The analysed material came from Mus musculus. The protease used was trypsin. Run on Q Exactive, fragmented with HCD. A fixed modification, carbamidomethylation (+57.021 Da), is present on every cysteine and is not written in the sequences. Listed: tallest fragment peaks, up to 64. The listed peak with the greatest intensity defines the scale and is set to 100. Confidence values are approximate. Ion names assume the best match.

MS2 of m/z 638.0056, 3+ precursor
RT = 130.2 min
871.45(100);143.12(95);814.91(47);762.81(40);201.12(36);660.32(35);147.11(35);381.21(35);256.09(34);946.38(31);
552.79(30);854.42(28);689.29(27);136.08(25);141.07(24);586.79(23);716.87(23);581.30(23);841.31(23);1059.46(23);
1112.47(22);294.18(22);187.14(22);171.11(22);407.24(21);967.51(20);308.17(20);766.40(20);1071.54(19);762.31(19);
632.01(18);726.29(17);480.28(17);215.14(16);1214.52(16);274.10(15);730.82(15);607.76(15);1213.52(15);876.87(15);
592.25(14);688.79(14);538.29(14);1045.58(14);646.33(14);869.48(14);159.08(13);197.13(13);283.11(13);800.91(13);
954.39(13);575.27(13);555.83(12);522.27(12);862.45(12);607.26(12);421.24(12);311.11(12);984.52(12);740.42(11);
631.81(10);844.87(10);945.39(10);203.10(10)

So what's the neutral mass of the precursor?
The calculation (m/z − 1.00728) × 3 returns 1910.995 Da.

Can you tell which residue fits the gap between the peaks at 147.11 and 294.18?
Delta = 147.07; match: phenylalanine (F) (residue mass 147.07).

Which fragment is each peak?
147.11 [y1], 294.18 [y2], 381.21 [y3], 480.28 [y4], 869.48 [y7], 1071.54 [y9], 814.91 [y13^2], 871.45 [y14^2], 581.30 [y14^3], 171.11 [b2], 421.24 [b7^2], 522.27 [b9^2], 586.79 [b10^2], 660.32 [b11^2], 716.87 [b12^2], 766.40 [b13^2], 646.33 [y11-H2O^2], 862.45 [y14-H2O^2], 800.91 [b14-H2O^2], 143.12 [a2], 136.08 [imm. Y]

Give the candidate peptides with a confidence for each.
GILYRTHSDQ(+0.98)FLVSFK
Reliability: 99%